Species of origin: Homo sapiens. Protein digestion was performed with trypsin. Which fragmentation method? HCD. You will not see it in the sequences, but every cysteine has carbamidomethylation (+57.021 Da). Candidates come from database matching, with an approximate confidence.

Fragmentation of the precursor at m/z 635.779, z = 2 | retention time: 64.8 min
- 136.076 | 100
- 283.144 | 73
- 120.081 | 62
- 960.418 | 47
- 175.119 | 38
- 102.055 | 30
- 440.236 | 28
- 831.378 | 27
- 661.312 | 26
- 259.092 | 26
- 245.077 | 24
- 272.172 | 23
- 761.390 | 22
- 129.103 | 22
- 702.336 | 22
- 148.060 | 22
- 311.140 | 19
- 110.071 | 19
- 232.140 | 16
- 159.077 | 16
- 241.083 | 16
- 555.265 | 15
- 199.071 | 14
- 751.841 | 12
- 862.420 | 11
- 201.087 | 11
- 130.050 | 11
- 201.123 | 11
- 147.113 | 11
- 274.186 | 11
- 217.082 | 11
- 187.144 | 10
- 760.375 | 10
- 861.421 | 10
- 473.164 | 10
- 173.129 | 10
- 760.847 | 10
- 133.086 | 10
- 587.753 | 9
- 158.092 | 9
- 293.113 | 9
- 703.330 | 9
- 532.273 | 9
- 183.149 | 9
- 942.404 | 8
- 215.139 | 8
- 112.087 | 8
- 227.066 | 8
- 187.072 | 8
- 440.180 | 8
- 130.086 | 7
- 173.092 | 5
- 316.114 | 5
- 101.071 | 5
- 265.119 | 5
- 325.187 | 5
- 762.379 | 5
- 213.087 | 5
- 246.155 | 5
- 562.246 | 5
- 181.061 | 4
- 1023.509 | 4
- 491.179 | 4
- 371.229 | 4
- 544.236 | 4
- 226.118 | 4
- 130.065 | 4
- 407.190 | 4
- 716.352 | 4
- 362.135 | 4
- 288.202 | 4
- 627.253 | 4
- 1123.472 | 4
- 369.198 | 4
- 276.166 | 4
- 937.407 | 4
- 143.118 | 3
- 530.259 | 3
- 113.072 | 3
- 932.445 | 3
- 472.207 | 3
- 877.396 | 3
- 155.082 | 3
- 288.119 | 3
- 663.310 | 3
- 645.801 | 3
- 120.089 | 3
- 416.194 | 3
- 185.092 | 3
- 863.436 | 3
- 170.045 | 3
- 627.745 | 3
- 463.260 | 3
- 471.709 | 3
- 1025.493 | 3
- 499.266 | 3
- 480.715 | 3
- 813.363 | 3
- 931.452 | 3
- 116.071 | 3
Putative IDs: {"FYEEFDAHGR": "99%"}
PTMs: none; Theoretical neutral mass: 1269.5415 Da; Cleavages seen: 9 of 9; Protein match: General transcription and DNA repair factor IIH helicase subunit XPD (ERCC2, P18074); Protein positions: 157-166; Organism: Homo sapiens; Neutral mass: 1269.543 Da; Order not fixed by the main ion series: none
Assigned peaks: immonium E at 102.055, immonium H at 110.071, immonium R-NH3 at 112.087, immonium F at 120.081, immonium Y at 136.076, y1-NH3 at 158.092, int DA-CO at 159.077, y1 at 175.119, int DA at 187.072, y2 at 232.140, int EE-H2O at 241.083, int EE at 259.092, int YE-CO at 265.119, a2 at 283.144, int YE at 293.113, b2 at 311.140, y3 at 369.198, y7-H2O++ at 407.190, y7++ at 416.194, b3 at 440.180, y4 at 440.236, y8-H2O++ at 471.709, y8-NH3++ at 472.207, y8++ at 480.715, y5 at 555.265, y9++ at 562.246, y6 at 702.336, y7-H2O at 813.363, y7 at 831.378, y8-H2O at 942.404, y8 at 960.418, y9 at 1123.472